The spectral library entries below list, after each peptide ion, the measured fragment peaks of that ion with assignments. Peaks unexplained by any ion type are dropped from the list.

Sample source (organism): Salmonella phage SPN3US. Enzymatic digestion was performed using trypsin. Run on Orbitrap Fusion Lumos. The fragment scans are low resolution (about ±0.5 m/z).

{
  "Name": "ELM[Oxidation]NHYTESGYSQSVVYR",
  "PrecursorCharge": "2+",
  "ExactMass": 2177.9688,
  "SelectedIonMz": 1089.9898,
  "msms": [[1145.5, 326, "y10"], [1081.0, 919, "precursor-H2O++"], [1041.5, 270, "y9-NH3"], [1025.5, 697, "y17++"], [969.1, 200, "y16++"], [838.4, 340, "y7"], [641.5, 187, "b5"], [624.3, 999, "b5-NH3"], [623.3, 726, "y5"], [613.3, 283, "a5"], [437.3, 352, "y3"], [175.2, 911, "y1"], [110.1, 238, "Imm-H"]]
}
Assignment confidence: 98%

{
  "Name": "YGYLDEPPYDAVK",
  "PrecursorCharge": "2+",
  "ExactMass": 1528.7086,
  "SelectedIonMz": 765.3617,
  "msms": [[1146.6, 123, "y10"], [1034.5, 48, "y9 isotope"], [1033.5, 284, "y9"], [1015.5, 58, "y9-H2O"], [918.5, 133, "y8"], [900.5, 135, "y8-H2O"], [790.5, 140, "y7 isotope"], [789.4, 999, "y7"], [771.4, 64, "y7-H2O"], [756.6, 57, "precursor-H2O++"], [692.4, 139, "y6"], [612.4, 44, "b5"], [584.3, 54, "a5"], [469.3, 57, "a4"], [432.3, 68, "y4"], [384.2, 372, "b3"], [317.3, 73, "y3"], [229.2, 52, "y2-NH3"], [221.2, 222, "b2"], [193.2, 82, "a2"], [147.2, 99, "y1"], [129.2, 66, "y1-H2O"]]
}
Assignment confidence: 99%

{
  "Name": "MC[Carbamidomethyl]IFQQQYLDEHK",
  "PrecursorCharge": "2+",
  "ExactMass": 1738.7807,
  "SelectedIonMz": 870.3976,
  "msms": [[1043.6, 158, "y8-NH3"], [915.5, 145, "y7-NH3"], [861.4, 224, "precursor-H2O++"], [804.4, 235, "y6"], [641.4, 191, "y5"], [528.3, 248, "y4"], [413.2, 223, "y3"], [405.2, 449, "b3"], [395.2, 155, "y3-H2O"], [292.1, 999, "b2"], [284.3, 280, "y2"], [274.2, 163, "b2-H2O"], [147.2, 382, "y1"], [136.2, 199, "Imm-Y"], [129.2, 501, "y1-H2O"], [120.2, 138, "Imm-F"], [110.1, 357, "Imm-H"]]
}
Assignment confidence: 99%